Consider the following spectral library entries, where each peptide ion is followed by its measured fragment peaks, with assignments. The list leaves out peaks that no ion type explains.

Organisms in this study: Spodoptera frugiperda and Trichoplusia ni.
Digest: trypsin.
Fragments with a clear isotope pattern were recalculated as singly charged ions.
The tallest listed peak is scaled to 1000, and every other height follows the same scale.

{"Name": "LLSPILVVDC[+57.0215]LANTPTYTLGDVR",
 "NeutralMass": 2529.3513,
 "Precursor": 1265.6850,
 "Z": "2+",
 "productMz": [158.092, 175.119, 199.181, 227.176, 257.161, 274.187, 280.167, 296.196, 298.177, 314.208, 324.227, 383.266, 393.249, 411.261, 423.299, 428.226, 446.235, 496.350, 506.335, 522.364, 524.344, 559.322, 619.417, 660.367, 736.498, 1021.531, 1122.577, 1236.630, 1307.653, 1420.746, 1580.778, 1695.801, 1794.857, 1893.943],
 "abundance": [33, 308, 84, 69, 30, 1000, 35, 37, 281, 85, 366, 36, 74, 272, 188, 102, 113, 42, 36, 39, 162, 42, 35, 145, 66, 514, 214, 313, 326, 80, 224, 388, 190, 99],
 "ann": ["y1-NH3", "y1", "a2", "b2", "y2-NH3", "y2", "LSP-H2O internal", "b3-H2O", "LSP internal", "b3", "PIL internal", "a4", "b4-H2O", "b4", "PILV internal", "y4-H2O", "y4", "a5", "b5-H2O", "PILVV internal", "b5", "y5", "b6-H2O", "y6", "b7", "y9", "y10", "y11", "y12", "y13", "y14", "y15", "y16", "y17"]}
How sure: confident, 99%

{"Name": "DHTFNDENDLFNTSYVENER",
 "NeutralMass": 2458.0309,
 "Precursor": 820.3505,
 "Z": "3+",
 "productMz": [110.072, 120.081, 136.076, 175.119, 198.087, 216.098, 225.098, 230.077, 239.114, 253.093, 262.118, 304.161, 336.130, 354.141, 359.119, 401.177, 418.204, 483.197, 501.208, 547.246, 615.250, 646.315, 730.278, 809.378, 859.321, 896.410, 973.363, 979.445, 997.456, 1071.371, 1088.391, 1093.491, 1094.479, 1111.501, 1201.475, 1241.548, 1258.569, 1348.543],
 "abundance": [90, 1000, 251, 270, 51, 161, 45, 124, 59, 418, 132, 60, 103, 159, 53, 56, 217, 63, 63, 328, 101, 381, 148, 385, 131, 437, 87, 70, 261, 49, 547, 53, 151, 302, 200, 111, 168, 58],
 "ann": ["imm. H", "imm. F", "imm. Y", "y1", "NT-H2O internal", "NT internal", "a2", "ND internal", "HT internal", "b2", "FN internal", "y2", "b3-H2O", "b3", "NDE internal", "y3-NH3", "y3", "b4-H2O", "b4", "y4", "b5", "y5", "b6", "y6", "b7", "y7", "b8", "y8-H2O", "y8", "b9-NH3", "b9", "y9-H2O", "y9-NH3", "y9", "b10", "y10-NH3", "y10", "b11"]}
How sure: confident, 99%